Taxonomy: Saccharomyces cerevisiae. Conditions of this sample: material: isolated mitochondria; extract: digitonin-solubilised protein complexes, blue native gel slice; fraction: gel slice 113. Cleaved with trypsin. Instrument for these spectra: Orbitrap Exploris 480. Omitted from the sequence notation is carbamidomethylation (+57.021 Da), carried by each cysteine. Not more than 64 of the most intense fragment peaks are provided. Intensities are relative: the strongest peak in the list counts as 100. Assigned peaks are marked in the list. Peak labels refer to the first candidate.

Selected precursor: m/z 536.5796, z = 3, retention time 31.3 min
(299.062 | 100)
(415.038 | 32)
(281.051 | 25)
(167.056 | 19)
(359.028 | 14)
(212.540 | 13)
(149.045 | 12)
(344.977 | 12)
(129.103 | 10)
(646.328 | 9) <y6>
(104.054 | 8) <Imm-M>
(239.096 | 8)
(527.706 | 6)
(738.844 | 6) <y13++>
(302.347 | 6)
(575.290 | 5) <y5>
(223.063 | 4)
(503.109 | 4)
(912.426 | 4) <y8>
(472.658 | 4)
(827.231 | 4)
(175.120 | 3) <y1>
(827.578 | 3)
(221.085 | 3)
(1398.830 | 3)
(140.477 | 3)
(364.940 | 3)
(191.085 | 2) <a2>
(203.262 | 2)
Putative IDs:
  MSSDKFEHASQNAR (prob. 0.90)
PTMs: none
Formula: C65H102N22O24S
Mass error: +0.7 ppm
Share of listed intensity explained: 12%
Backbone bonds with an ion: 5 of 13
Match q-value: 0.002
Source protein: Small ribosomal subunit protein mS35 (RSM24, Q03976)
Residues: 236-249
Protein's organism: Saccharomyces cerevisiae
Measured neutral mass: 1606.717 Da
Residues whose order the peaks leave open: S2-F6, E7-H8, S10-A13